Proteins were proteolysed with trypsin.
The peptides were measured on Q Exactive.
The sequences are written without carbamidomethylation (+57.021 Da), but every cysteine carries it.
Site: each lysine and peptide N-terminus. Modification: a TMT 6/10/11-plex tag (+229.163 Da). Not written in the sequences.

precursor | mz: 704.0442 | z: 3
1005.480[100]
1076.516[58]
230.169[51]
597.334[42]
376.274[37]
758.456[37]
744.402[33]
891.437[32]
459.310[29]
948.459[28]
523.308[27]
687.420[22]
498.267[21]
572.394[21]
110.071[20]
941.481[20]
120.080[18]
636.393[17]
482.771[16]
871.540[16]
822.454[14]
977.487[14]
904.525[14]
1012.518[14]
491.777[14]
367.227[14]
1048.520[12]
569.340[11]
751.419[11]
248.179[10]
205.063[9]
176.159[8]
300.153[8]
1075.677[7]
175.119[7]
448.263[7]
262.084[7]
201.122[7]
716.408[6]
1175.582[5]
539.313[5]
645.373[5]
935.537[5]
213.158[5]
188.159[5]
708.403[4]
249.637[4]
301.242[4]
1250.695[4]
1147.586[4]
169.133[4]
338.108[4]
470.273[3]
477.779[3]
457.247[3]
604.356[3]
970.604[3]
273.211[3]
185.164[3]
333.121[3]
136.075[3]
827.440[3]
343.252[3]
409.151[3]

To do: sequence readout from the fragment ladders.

The neutral mass is 2109.111 Da for the 3+ precursor at m/z 704.0442.

From a start of water plus a proton (19.018), the y ions read from the C-terminal end:
y1 376.274: +357.256 = K(+229.16)
y2 523.308: +147.034 = M(+15.99)
y3 636.393: +113.085 = L/I
y4 751.419: +115.026 = D
y5 822.454: +71.035 = A
y6 935.537: +113.083 = L/I
Whole peptide (MH+) minus the last y ion: 1174.58 = an unread stretch

From the N-terminus, the b series, with one proton (1.007) as its origin:
b1 367.227: +366.220 = H with the terminal +229.16
b2 498.267: +131.040 = M
b3 597.334: +99.067 = V
b4 744.402: +147.068 = F
b5 891.437: +147.035 = M(+15.99)
b6 948.459: +57.022 = G
b7 1005.480: +57.021 = G
b8 1076.516: +71.036 = A
b9 1175.582: +99.066 = V

The matching sequence is HMVFM(+15.99)GGAVLADIM(+15.99)K, which has a calculated mass of 2109.119 Da. These steps cannot tell L from I.

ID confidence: 99%
Interpreted peaks: 376.274: y1 | 523.308: y2 | 636.393: y3 | 751.419: y4 | 822.454: y5 | 935.537: y6 | 367.227: b1 | 498.267: b2 | 249.637: b2^2+ | 597.334: b3 | 744.402: b4 | 891.437: b5 | 948.459: b6 | 1005.480: b7 | 1076.516: b8 | 1175.582: b9 | 459.310: y2-CH4SO | 572.394: y3-CH4SO | 687.420: y4-CH4SO | 758.456: y5-CH4SO | 871.540: y6-CH4SO | 970.604: y7-CH4SO | 827.440: b5-CH4SO | 941.481: b7-CH4SO | 1012.518: b8-CH4SO | 470.273: a2 | 569.340: a3 | 716.408: a4 | 977.487: a7 | 1048.520: a8 | 1147.586: a9 | 185.164: VL-CO internal | 205.063: M(+15.99)G internal | 213.158: VL internal | 262.084: M(+15.99)GG internal | 300.153: LAD internal | 333.121: M(+15.99)GGA internal | 409.151: FM(+15.99)GG internal | 110.071: imm(H) | 120.080: imm(F) | 230.169: cleaved tag